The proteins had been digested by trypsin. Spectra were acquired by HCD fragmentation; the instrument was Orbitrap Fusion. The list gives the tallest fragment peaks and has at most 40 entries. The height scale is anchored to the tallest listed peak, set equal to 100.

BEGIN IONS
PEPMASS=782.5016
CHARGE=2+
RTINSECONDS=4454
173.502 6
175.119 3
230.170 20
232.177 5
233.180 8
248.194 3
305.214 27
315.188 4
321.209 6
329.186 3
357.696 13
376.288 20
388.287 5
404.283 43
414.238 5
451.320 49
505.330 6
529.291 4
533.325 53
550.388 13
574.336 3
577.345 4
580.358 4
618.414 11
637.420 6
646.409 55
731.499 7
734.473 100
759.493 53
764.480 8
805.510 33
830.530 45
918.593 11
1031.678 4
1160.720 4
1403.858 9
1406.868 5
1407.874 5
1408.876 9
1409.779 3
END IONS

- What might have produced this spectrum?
  [TMTpro]-VELLAPSVK[TMTpro]
P(correct): 0.99
Alternatives: none in contention

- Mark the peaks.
  whole tag 305.214
a1 376.288
b1 404.283
y1 451.320
a2 505.330
b2 533.325
y2 550.388
a3 618.414
y3 637.420
b3 646.409
a4 731.499
y4 734.473
b4 759.493
y5 805.510
b5 830.530
y6 918.593
y7 1031.678
y8 1160.720